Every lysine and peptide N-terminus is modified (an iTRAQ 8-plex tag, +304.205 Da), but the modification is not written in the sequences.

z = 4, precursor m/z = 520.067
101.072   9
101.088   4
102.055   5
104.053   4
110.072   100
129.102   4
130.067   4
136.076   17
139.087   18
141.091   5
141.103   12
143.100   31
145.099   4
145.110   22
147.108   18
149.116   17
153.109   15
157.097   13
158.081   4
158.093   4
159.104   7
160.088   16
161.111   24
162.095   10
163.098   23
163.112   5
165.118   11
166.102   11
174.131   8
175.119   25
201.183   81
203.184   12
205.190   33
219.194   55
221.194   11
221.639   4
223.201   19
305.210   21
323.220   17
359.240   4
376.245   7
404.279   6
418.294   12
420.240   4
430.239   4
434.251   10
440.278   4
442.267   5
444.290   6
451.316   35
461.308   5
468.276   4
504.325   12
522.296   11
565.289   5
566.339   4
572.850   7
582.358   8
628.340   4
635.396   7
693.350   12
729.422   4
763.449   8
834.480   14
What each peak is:
- 175.12: y(1) +R
- 359.24: y(3) +AI
- 522.30: y(4) +Y
- 635.40: y(5) +I
- 763.45: y(6) +Q
- 834.48: y(7) +A
- 404.28: b(1) +V
- 504.33: b(5)^2
- 572.85: b(6)^2 +H
- 158.09: y(1)-NH3
- 101.07: Imm-Q
- 110.07: Imm-H
- 136.08: Imm-Y
- 305.21: tag ion
Candidate peptides: {"VKGGGHVAQIYAIR": "99%"}
Formula: C80[13C]14H157N27[15N]2O23 | Theoretical neutral mass: 2076.2418 Da | Explained intensity: 27% | Bond coverage: 9 of 13 | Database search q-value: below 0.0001 | Taxon: Acanthochromis polyacanthus | Residues the ladder does not order: K2-G5, A12-I13

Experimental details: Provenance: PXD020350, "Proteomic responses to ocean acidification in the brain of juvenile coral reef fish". Material from Acanthochromis polyacanthus was analysed. Experimental condition: material: whole brain; time: juvenile, 5 weeks old; extract: protein, tryptic peptides, SCX fractionated; mixed channels: control and elevated CO2 (short-term, long-term, inter-generational) for sensitive and tolerant parental phenotypes. enzyme=trypsin. Recorded on Q Exactive HF.